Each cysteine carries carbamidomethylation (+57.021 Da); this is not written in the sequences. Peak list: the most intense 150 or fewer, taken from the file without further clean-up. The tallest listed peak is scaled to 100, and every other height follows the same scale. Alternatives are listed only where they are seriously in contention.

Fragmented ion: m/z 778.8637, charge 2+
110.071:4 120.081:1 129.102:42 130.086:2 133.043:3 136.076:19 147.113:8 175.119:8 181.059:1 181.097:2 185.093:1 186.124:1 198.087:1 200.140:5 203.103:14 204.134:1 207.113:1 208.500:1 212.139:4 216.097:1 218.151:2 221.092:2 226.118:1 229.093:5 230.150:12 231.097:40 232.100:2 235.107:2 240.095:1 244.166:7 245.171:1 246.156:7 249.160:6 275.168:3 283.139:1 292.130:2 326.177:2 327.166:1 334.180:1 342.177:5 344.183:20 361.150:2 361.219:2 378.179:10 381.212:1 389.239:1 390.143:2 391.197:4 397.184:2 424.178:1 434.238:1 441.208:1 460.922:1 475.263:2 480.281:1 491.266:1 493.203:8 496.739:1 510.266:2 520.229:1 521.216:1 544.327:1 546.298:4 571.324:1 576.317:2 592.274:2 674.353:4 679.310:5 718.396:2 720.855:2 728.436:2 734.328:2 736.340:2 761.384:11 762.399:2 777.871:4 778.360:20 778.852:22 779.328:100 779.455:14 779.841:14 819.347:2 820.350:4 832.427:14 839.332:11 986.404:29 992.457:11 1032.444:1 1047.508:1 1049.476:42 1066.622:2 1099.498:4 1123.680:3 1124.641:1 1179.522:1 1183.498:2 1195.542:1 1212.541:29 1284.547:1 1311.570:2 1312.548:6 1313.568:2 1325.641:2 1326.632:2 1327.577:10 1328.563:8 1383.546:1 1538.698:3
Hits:
* TKNNIFCSVDCAK	high, 99%
Modified residues: only the fixed ones
Molecular formula: C64H105N19O22S2
Monoisotopic mass: 1555.7123 Da
Share of listed intensity explained: 25%
Bond coverage: 10 of 12
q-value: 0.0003
Assigned peaks:
147.11 → y1
218.15 → y2
378.18 → y3
493.20 → y4
592.27 → y5
679.31 → y6
839.33 → y7
986.40 → y8
1099.50 → y9
1327.58 → y11
230.15 → b2
571.32 → b5
718.40 → b6
129.10 → y1-H2O
130.09 → y1-NH3
200.14 → y2-H2O
361.15 → y3-NH3
1195.54 → y10-H2O
212.14 → b2-H2O
326.18 → b3-H2O
327.17 → b3-NH3
441.21 → b4-NH3
1047.51 → b9-NH3
342.18 → int NNI
120.08 → imm. F
133.04 → imm. C(cam)

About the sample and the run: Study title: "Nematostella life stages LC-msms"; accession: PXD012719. Species: Nematostella vectensis. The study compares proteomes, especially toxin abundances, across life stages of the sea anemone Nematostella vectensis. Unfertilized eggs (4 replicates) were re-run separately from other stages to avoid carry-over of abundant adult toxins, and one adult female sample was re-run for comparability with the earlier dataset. Protein digestion was performed with trypsin. Which instrument? Q Exactive. Where isotope peaks gave a fragment's charge, it was converted to its singly charged m/z.